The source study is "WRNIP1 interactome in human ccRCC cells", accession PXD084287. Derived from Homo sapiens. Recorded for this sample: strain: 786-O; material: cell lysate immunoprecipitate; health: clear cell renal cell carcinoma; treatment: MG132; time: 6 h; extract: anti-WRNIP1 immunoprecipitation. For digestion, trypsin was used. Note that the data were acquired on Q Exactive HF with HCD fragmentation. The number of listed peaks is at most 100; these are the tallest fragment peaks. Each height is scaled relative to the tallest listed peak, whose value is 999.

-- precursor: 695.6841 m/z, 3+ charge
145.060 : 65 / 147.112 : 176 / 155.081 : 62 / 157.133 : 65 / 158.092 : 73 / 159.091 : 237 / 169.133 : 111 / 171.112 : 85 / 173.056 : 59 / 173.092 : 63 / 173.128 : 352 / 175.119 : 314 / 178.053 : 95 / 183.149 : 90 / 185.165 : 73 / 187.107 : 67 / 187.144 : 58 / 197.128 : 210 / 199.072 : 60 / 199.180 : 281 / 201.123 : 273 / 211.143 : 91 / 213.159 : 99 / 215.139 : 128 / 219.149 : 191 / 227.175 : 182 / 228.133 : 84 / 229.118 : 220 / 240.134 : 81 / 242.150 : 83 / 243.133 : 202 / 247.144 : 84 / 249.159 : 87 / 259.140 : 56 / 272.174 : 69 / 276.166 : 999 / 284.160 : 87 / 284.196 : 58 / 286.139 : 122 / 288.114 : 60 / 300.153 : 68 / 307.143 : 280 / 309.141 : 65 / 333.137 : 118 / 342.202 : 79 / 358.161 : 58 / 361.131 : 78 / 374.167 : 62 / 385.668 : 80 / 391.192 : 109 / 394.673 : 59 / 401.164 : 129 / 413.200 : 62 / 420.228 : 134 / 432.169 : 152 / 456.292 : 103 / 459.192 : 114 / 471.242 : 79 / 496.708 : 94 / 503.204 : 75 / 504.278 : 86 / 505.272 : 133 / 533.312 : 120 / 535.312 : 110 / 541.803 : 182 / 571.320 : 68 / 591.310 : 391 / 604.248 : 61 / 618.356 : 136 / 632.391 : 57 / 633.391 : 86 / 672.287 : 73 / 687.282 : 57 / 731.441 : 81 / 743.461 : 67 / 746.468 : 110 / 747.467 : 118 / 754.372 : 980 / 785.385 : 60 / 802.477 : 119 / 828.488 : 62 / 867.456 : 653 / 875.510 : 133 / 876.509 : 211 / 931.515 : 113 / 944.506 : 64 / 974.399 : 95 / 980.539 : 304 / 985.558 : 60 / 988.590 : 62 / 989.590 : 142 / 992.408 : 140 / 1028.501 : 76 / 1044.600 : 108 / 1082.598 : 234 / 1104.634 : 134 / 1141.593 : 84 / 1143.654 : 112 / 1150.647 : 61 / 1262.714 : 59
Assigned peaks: [(175.12, "y1"), (276.17, "y2"), (391.19, "y3"), (504.28, "y4"), (591.31, "y5"), (754.37, "y6"), (867.46, "y7"), (980.54, "y8"), (1150.65, "y10"), (361.13, "b2"), (432.17, "b3"), (503.20, "b4"), (604.25, "b5"), (992.41, "b9"), (158.09, "y1-NH3"), (259.14, "y2-NH3"), (374.17, "y3-NH3"), (974.40, "b9-H2O"), (333.14, "a2"), (284.20, "int(GLL)"), (300.15, "int(EGL)"), (159.09, "imm. W")]
Likeliest peptide: C[Propionamide]WAATTTEGLLIYSLDTR
Certainty: moderate, 75%
Alternatives: something unlisted, very weak, 25%
Measured neutral mass: 2084.030 Da